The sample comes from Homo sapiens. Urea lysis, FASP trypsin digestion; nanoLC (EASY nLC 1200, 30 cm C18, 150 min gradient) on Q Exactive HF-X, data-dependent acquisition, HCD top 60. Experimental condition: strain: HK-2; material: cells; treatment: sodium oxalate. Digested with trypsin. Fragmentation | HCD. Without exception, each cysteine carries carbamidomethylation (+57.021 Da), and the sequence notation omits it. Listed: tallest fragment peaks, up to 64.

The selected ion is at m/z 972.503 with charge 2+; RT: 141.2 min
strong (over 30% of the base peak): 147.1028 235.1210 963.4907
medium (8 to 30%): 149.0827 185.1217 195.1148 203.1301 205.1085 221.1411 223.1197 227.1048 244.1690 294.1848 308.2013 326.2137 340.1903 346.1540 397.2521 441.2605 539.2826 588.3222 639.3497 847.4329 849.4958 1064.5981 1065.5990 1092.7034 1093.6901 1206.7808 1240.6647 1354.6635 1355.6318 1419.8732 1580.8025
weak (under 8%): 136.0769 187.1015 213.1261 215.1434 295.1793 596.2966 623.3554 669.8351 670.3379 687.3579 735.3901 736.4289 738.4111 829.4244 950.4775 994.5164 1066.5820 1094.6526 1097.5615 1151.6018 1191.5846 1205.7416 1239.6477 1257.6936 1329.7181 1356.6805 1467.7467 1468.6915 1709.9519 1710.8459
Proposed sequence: HPELIDAAFTNFFFFK - 0.99
Matched intensity: 36% | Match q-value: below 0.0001 | Source protein: Protein O-glucosyltransferase 2 (POGLUT2, Q6UW63) | Residues: 326-341 | Protein's organism: Homo sapiens | Order taken from the database: H1-P2, T10-N11, F15-K16
Marked peaks: b2 (235.1210); y2 (294.1848); int PEL (340.1903); b3-H2O (346.1540); y3 (441.2605); b10-H2O 2+ (539.2826); y4 (588.3222); b11-H2O 2+ (596.2966); b12-H2O 2+ (669.8351); b12-NH3 2+ (670.3379); b6-H2O (687.3579); y5 (735.3901); b8-H2O (829.4244); b8 (847.4329); y7 (950.4775); precursor-H2O 2+ (963.4907); b9 (994.5164); y8 (1097.5615); b11-H2O (1191.5846); y10 (1239.6477); y11 (1354.6635); b12 (1356.6805); y12 (1467.7467); y13 (1580.8025)